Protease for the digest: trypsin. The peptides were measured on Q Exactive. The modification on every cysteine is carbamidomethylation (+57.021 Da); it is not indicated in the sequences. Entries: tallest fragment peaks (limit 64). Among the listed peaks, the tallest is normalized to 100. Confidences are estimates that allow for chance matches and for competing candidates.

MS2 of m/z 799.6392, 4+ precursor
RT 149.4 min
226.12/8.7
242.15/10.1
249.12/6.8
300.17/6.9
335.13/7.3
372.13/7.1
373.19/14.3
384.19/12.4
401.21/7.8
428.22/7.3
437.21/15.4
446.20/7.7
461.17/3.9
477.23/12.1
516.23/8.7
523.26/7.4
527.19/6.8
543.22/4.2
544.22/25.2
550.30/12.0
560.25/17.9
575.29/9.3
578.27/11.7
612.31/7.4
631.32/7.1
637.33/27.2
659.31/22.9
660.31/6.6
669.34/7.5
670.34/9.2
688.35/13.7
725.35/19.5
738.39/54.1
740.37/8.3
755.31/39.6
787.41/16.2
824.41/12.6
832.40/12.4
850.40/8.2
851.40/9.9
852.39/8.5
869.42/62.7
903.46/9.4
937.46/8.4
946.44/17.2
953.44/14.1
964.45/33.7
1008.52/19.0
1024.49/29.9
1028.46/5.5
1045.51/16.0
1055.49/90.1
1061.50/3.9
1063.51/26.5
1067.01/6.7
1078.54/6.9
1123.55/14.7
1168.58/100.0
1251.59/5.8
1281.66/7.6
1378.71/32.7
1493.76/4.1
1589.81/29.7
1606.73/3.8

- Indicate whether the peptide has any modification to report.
  The answer is no.

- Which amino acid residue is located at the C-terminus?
  Arginine, symbol R.

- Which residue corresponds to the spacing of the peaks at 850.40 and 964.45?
  The gap amounts to 114.05; the matching residue is asparagine (N) at residue mass 114.04.

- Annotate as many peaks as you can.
  - y3 +FDR, 437.21
- y4 +L, 550.30
- y5 +S, 637.33
- y6 +T, 738.39
- y7 +M, 869.42
- y8 +W, 1055.49
- y9 +L, 1168.58
- y10 +I, 1281.66
- y11 +P, 1378.71
- y13 +PN, 1589.81
- y18^2, 1067.01
- b7, 850.40
- b8 +N, 964.45
- b9 +V, 1063.51
- b11^2 +PT, 631.32
- b14 +ANC, 1606.73
- b15^2 +P, 852.39
- y7-H2O, 851.40
- b5-H2O, 612.31
- b6-H2O, 669.34
- b7-H2O, 832.40
- b8-H2O, 946.44
- b9-H2O, 1045.51
- b9-H2O^2, 523.26
- a2, 249.12
- PQ internal, 226.12
- LW internal, 300.17
- GYN internal, 335.13
- NCP internal, 372.13
- PTAN internal, 384.19
- PQGY internal, 446.20
- PTANC internal, 544.22
- PQGYN internal, 560.25
- PQGYNV internal, 659.31

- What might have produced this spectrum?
  EFKPQGYNVPTANCPNPILWMTSLFDR - confident, 99%

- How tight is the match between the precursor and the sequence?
  The calculated m/z comes out at 799.6402, for an error of -1.3 ppm.

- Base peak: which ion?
  The signal at m/z 1168.58 is annotated y9: the last 9 residues (LWMTSLFDR), charge 1+.

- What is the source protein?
  NAD-dependent epimerase/dehydratase domain-containing protein (MEDL_32712, A0A8S3SEA7), residues 275 to 301.